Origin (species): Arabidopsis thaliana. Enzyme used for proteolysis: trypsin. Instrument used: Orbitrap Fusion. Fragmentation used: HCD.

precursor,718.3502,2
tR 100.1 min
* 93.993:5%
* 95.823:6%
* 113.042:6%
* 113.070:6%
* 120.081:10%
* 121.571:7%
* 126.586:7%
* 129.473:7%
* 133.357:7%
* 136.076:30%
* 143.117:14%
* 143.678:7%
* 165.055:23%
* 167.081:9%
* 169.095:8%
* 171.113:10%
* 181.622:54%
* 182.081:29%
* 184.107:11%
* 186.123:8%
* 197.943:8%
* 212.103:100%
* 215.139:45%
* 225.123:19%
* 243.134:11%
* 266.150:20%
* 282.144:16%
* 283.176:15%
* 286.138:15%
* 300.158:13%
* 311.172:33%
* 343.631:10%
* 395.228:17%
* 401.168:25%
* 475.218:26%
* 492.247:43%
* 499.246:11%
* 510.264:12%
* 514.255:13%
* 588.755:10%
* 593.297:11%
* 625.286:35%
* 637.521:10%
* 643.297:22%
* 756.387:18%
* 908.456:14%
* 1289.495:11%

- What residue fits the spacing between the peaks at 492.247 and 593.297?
  With a residue mass of 101.048, threonine (T) matches the gap of 101.050.

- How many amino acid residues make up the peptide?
  Length: 13 residues.

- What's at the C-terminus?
  The residue is tyrosine (Y).

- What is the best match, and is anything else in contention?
  EIGLDDISTPNVY
Confidence: high, 99%

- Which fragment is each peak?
  182.081: y1
492.247: y4
593.297: y5
243.134: b2
300.158: b3
643.297: b6
756.387: b7
475.218: y4-NH3
225.123: b2-H2O
282.144: b3-H2O
395.228: b4-H2O
510.264: b5-H2O
625.286: b6-H2O
215.139: a2
143.117: int. IG-CO
171.113: int. IG
184.107: int. PN-CO
212.103: int. PN
311.172: int. PNV
401.168: int. GLDD
136.076: immonium Y

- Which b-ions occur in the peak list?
  b2, b3, b6 and b7.

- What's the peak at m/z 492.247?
  Identity of m/z 492.247: y4 - the last 4 residues (PNVY), charge 1+.

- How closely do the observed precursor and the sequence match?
  A theoretical m/z of 718.3512 puts the error at -1.4 ppm.